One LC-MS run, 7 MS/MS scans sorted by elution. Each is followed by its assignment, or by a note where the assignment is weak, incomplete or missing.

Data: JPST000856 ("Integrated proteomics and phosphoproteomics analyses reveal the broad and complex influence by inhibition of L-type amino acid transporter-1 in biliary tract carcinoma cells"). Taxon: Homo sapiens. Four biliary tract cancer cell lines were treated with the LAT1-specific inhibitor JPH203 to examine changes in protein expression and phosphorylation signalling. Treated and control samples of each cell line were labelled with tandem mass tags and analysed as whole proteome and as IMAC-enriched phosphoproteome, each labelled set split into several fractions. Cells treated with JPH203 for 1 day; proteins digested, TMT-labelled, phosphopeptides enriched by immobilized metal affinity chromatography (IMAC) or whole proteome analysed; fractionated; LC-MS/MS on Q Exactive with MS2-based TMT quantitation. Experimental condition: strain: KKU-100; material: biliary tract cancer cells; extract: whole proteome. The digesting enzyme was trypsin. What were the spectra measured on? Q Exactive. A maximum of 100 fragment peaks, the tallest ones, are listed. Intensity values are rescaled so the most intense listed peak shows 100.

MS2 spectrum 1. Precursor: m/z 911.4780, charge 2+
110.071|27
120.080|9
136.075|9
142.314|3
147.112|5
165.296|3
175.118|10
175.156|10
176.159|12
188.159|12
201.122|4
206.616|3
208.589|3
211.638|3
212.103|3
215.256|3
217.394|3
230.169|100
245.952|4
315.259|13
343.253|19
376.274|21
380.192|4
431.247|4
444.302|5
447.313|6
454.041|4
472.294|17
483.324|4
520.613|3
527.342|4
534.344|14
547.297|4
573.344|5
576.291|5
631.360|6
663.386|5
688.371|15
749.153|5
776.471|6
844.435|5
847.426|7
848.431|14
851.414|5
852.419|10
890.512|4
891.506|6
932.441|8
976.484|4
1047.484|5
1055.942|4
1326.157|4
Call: [TMT6plex]-IETN[Deamidated]EN[Deamidated]NLESAK[TMT6plex] [confident, 98%]
Theoretical neutral mass: 1820.9409 Da
Precursor error: +0.3 ppm
Organism: Homo sapiens
Precursor neutral mass: 1820.941 Da
Residues the ladder does not order: E5-N6
Fragment matches: 230.169 tag ion; 315.259 a1; 343.253 b1; 376.274 y1; 444.302 a2; 447.313 y2; 472.294 b2; 534.344 y3; 573.344 b3; 663.386 y4; 688.371 b4; 776.471 y5; 890.512 y6; 932.441 b6

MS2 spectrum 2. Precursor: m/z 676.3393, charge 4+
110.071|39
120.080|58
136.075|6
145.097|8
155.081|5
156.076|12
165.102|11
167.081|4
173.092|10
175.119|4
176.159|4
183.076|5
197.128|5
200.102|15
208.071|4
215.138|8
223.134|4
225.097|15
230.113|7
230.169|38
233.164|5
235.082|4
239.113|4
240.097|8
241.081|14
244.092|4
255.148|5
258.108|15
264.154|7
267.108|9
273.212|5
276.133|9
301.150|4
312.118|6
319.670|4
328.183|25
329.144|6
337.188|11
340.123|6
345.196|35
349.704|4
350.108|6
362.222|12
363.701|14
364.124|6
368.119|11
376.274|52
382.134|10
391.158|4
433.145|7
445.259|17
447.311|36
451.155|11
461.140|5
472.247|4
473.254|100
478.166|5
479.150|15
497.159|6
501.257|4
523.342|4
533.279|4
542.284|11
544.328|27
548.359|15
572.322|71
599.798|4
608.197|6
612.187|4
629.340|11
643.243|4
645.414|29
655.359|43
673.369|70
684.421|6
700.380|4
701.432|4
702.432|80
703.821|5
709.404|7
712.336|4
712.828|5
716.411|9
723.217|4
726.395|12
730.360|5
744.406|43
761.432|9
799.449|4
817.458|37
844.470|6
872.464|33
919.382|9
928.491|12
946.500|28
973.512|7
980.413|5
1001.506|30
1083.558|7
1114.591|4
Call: [TMT6plex]-DQVTAQEIFQDN[Deamidated]HEDGPTAK[TMT6plex] [fairly confident, 85%]; or [TMT6plex]-DQVTAQEIFQDNHEDGPTAK[TMT6plex] via the M+1 peak [doubtful, 5%]
The 1 Da shift has two readings: isotope or deamidation.
Theoretical neutral mass: 2701.3237 Da
Precursor error: +1.6 ppm
Organism: Homo sapiens
Precursor neutral mass: 2701.328 Da
Residues the ladder does not order: F9-D11
Fragment matches for the leading candidate: 110.071 imm(H); 120.080 imm(F); 145.097 internal TA-CO; 155.081 internal GP; 173.092 internal TA; 200.102 internal AQ; 230.113 internal QE-CO; 230.169 tag ion; 239.113 internal HE-CO; 240.097 internal QE-H2O; 244.092 internal QD; 258.108 internal QE; 267.108 internal HE; 276.133 internal FQ; 301.150 internal TAQ; 329.144 internal AQE; 345.196 b1; 364.124 internal N[Deamidated]HE-H2O; 368.119 internal DN[Deamidated]H; 376.274 y1; 382.134 internal N[Deamidated]HE; 391.158 internal FQD; 445.259 a2; 447.311 y2; 473.254 b2; 497.159 internal DN[Deamidated]HE; 533.279 y8-H2O++; 542.284 y8++; 544.328 a3; 548.359 y3; 572.322 b3; 599.798 y9++; 645.414 y4; 655.359 b4-H2O; 673.369 b4; 684.421 y5-H2O; 702.432 y5; 712.336 y11-H2O++; 712.828 y11-NH3++; 716.411 a5; 726.395 b5-H2O; 744.406 b5; 799.449 y6-H2O; 817.458 y6; 844.470 a6; 872.464 b6; 928.491 y7-H2O; 946.500 y7; 973.512 a7; 1001.506 b7; 1083.558 y8; 1114.591 b8

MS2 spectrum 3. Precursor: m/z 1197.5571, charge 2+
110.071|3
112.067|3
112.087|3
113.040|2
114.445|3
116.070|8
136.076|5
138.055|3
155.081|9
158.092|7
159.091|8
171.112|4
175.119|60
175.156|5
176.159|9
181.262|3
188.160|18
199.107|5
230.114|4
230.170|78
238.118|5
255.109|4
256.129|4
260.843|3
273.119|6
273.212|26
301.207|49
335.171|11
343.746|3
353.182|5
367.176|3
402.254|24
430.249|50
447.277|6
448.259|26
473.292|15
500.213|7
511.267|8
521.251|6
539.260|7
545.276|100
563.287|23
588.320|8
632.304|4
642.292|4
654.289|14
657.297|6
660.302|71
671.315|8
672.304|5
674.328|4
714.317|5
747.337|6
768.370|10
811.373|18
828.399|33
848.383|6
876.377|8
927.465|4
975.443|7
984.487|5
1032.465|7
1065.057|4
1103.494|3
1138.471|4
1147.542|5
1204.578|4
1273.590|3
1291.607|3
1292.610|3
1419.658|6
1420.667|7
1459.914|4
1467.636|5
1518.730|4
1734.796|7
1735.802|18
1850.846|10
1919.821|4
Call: [TMT6plex]-AEN[Deamidated]N[Deamidated]SEVGASGYGVPGPTWDR [confident, 99%]
Theoretical neutral mass: 2393.0974 Da
Precursor error: +0.9 ppm
Organism: Homo sapiens
Precursor neutral mass: 2393.100 Da
Residues the ladder does not order: P15-G16, P17-D20
Fragment matches: 112.087 imm(R-NH3); 136.076 imm(Y); 155.081 internal PG; 158.092 y1-NH3; 159.091 imm(W); 171.112 internal PT-CO; 175.119 y1; 199.107 internal PT; 230.170 tag ion; 238.118 internal GPT-H2O; 256.129 internal GPT; 273.119 y2-NH3; 273.212 a1; 301.207 b1; 353.182 internal PGPT; 402.254 a2; 430.249 b2; 500.213 internal PTWD; 539.260 internal PGPTW; 545.276 b3; 632.304 a4; 642.292 b4-H2O; 654.289 internal PGPTWD; 657.297 y5-NH3; 660.302 b4; 674.328 y5; 714.317 y6-NH3; 747.337 b5; 811.373 y7-NH3; 828.399 y7; 848.383 a6; 876.377 b6; 927.465 y8; 975.443 b7; 984.487 y9; 1032.465 b8; 1103.494 b9; 1147.542 y10; 1204.578 y11; 1273.590 y12-H2O; 1291.607 y12; 1292.610 y12 isotope; 1419.658 y14; 1420.667 y14 isotope; 1467.636 b13; 1518.730 y15; 1734.796 y17

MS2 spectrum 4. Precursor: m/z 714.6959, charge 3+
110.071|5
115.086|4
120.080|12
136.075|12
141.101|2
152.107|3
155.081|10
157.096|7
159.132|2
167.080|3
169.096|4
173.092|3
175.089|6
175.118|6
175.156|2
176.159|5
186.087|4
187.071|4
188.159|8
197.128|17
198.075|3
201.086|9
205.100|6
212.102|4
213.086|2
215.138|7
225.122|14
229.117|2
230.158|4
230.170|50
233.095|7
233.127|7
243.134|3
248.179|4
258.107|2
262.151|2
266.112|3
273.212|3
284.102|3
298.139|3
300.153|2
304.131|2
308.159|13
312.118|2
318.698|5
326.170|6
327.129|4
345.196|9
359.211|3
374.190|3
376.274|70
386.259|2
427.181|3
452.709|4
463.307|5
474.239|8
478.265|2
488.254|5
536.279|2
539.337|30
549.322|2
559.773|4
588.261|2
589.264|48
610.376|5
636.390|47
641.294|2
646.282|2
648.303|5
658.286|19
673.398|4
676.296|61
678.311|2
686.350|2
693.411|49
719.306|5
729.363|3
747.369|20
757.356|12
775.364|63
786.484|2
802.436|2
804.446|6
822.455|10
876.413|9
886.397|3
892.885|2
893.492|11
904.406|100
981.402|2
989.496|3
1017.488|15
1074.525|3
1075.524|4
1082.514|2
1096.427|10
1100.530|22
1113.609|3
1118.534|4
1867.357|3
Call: [TMT6plex]-DEN[Deamidated]SVELTMAEGPYK[TMT6plex] [confident, 99%]
Theoretical neutral mass: 2141.0604 Da
Precursor error: +2.6 ppm
Organism: Homo sapiens
Precursor neutral mass: 2141.066 Da
Residues the ladder does not order: none
Fragment matches: 136.075 imm(Y); 155.081 internal GP; 173.092 internal AE-CO; 187.071 internal EG; 197.128 internal LT-H2O; 201.086 internal AE; 205.100 internal TM-CO; 215.138 internal LT; 225.122 internal EL-H2O; 229.117 internal VE; 230.170 tag ion; 233.095 internal TM; 243.134 internal EL; 258.107 internal AEG; 304.131 internal TMA; 318.698 y3++; 345.196 b1; 376.274 y1; 474.239 b2; 539.337 y2; 589.264 b3; 636.390 y3; 648.303 a4; 658.286 b4-H2O; 676.296 b4; 693.411 y4; 747.369 a5; 757.356 b5-H2O; 775.364 b5; 804.446 y5-H2O; 822.455 y5; 876.413 a6; 886.397 b6-H2O; 893.492 y6; 904.406 b6; 989.496 a7; 1017.488 b7; 1100.530 b8-H2O; 1118.534 b8

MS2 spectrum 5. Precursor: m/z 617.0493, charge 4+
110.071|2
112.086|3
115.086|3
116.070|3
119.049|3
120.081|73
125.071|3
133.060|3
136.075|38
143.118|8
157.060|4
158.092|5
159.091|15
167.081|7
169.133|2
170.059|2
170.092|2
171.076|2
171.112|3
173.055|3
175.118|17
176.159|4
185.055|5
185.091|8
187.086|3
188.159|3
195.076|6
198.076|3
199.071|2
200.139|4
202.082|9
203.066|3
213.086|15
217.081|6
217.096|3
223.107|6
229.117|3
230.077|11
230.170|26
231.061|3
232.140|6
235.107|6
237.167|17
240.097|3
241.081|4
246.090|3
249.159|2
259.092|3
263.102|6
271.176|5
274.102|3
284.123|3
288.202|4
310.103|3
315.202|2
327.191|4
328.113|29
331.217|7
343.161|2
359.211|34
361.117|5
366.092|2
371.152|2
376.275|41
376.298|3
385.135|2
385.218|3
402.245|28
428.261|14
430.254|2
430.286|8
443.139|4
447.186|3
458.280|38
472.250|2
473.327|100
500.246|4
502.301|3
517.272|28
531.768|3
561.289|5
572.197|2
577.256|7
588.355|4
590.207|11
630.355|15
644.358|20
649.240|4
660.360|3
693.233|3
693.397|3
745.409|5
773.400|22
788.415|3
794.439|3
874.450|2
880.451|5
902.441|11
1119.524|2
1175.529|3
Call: [TMT6plex]-EVWEETDGLDPN[Deamidated]DFDPK[TMT6plex] [fairly confident, 90%]
Theoretical neutral mass: 2464.1688 Da
Precursor error: -0.3 ppm
Organism: Homo sapiens
Precursor neutral mass: 2464.168 Da
Residues the ladder does not order: T6-G8, L9-D10, P11-F14
Fragment matches: 120.081 imm(F); 143.118 internal GL-CO; 159.091 imm(W); 171.112 internal GL; 173.055 internal DG; 185.091 internal DP-CO; 199.071 internal TD-H2O; 203.066 internal N[Deamidated]D-CO; 213.086 internal DP; 217.081 internal TD; 229.117 internal LD; 230.170 tag ion; 231.061 internal N[Deamidated]D; 235.107 internal DF-CO; 237.167 y2++; 241.081 internal EE-H2O; 259.092 internal EE; 263.102 internal DF; 274.102 internal TDG; 328.113 internal DPN[Deamidated]; 331.217 a1; 359.211 b1; 376.275 y1; 430.286 a2; 443.139 internal DPN[Deamidated]D; 458.280 b2; 473.327 y2; 531.768 y7++; 588.355 y3; 590.207 internal PN[Deamidated]DFD; 644.358 b3; 745.409 a4; 773.400 b4; 874.450 a5; 902.441 b5; 1175.529 b8

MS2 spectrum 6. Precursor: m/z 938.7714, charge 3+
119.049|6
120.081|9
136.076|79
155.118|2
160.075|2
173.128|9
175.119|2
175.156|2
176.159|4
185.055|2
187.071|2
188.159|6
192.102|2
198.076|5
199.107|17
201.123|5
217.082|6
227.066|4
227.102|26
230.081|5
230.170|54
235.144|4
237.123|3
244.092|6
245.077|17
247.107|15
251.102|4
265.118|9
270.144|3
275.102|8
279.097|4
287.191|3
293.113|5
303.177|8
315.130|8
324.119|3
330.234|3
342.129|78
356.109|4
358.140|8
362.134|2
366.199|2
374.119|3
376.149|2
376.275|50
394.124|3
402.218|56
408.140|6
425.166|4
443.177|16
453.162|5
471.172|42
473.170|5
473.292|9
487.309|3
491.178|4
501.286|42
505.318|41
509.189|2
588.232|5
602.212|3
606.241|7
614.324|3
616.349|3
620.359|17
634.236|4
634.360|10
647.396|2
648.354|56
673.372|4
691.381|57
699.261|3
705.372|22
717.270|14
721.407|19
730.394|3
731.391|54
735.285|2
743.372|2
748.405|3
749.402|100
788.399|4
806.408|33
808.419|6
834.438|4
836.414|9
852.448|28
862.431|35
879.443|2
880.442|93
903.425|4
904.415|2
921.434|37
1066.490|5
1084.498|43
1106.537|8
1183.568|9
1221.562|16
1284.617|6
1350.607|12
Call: [TMT6plex]-GDVFTMP[Oxidation]EDEYTVYDDGEEK[TMT6plex] via the M+1 peak [fairly confident, 90%]
Theoretical neutral mass: 2812.2679 Da
Organism: Homo sapiens
Precursor neutral mass: 2813.292 Da (M+1 peak)
Residues the ladder does not order: P7-Y11
Fragment matches: 120.081 imm(F); 136.076 imm(Y); 173.128 internal TV-CO; 187.071 internal GE; 201.123 internal TV; 217.082 internal ED-CO; 227.066 internal ED-H2O; 230.170 tag ion; 237.123 internal YT-CO; 245.077 internal ED; 247.107 internal YT-H2O; 251.102 internal YD-CO; 265.118 internal YT; 275.102 internal EY-H2O; 279.097 internal YD; 287.191 b1; 293.113 internal EY; 356.109 internal EDE-H2O; 374.119 internal EDE; 376.275 y1; 394.124 internal YDD; 402.218 b2; 408.140 internal DEY; 473.292 a3; 487.309 y2-H2O; 501.286 b3; 505.318 y2; 509.189 internal DEYT; 616.349 y3-H2O; 620.359 a4; 634.360 y3; 648.354 b4; 673.372 y4-H2O; 691.381 y4; 721.407 a5; 731.391 b5-H2O; 749.402 b5; 788.399 y5-H2O; 806.408 y5; 852.448 a6; 862.431 b6-H2O; 880.442 b6; 903.425 y6-H2O; 904.415 y6-NH3; 921.434 y6; 1066.490 y7-H2O; 1084.498 y7; 1183.568 y8; 1284.617 y9

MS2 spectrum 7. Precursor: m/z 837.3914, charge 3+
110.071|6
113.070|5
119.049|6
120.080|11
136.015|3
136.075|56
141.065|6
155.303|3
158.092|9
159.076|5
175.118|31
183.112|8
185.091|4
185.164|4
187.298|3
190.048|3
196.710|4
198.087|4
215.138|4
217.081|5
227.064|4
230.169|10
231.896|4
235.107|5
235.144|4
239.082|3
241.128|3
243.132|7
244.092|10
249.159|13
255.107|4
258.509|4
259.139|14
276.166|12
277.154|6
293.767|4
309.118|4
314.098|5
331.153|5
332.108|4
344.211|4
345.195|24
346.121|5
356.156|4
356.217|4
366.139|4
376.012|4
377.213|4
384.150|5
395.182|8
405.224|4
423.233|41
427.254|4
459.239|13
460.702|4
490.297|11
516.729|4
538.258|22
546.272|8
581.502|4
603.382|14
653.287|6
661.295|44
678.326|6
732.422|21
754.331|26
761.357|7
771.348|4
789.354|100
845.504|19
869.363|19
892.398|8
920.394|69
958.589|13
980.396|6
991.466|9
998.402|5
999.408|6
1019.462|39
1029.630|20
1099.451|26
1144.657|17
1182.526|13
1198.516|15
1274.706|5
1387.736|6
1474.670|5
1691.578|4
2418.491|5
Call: [TMT6plex]-N[Deamidated]NSDQM[Oxidation]VYIVTEDTDDFTR via the M+1 peak [leaning, 70%]; or [TMT6plex]-NN[Deamidated]SDQM[Oxidation]VYIVTEDTDDFTR via the M+1 peak [doubtful, 20%]
Organism: Homo sapiens
Precursor neutral mass: 2509.152 Da (M+1 peak)
Fragment matches for the leading candidate: 120.080 imm(F); 136.075 imm(Y); 158.092 y1-NH3; 175.118 y1; 217.081 internal DT; 230.169 tag ion; 244.092 internal DQ; 249.159 internal YI-CO; 259.139 y2-NH3; 276.166 y2; 277.154 internal YI; 314.098 internal DTD-H2O; 332.108 internal DTD; 345.195 b1; 346.121 internal TED; 405.224 y3-H2O; 423.233 y3; 459.239 b2; 538.258 y4; 546.272 b3; 653.287 y5; 661.295 b4; 754.331 y6; 761.357 a5; 771.348 b5-H2O; 789.354 b5; 869.363 y7; 980.396 y8-H2O; 998.402 y8; 999.408 y8 isotope; 1099.451 y9; 1198.516 b8; 1474.670 y12